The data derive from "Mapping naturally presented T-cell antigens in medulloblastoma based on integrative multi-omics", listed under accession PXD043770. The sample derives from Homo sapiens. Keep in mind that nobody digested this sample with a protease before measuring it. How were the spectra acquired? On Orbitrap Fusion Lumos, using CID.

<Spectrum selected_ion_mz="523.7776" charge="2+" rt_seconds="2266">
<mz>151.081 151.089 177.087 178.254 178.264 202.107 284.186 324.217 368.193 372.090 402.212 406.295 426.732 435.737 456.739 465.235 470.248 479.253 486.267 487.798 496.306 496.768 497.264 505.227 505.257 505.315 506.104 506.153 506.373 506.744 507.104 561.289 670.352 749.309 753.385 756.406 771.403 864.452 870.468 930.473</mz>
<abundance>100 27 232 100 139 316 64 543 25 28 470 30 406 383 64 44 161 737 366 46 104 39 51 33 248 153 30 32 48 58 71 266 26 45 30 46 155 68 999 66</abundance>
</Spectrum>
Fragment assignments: y(2) (177.087), y(6) (561.289), b(4) (486.267), b(6) (670.352), b(7) (771.403), b(8) (870.468), b(8)^2 (435.737), b(9)^2 (479.253), b(7)-18 (753.385), b(8)-18^2 (426.732), b(9)-18^2 (470.248)
Proposed sequence: RESLPSTVSA
Estimated probability: 99%
Other candidates: none
Modified residues: none | Elemental formula: C43H75N13O17 | Error: +0.2 ppm | Bonds covered: 5 of 9 | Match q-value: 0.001 | Measured neutral mass: 1045.541 Da | Order not fixed by the main ion series: R1-L4, P5-S6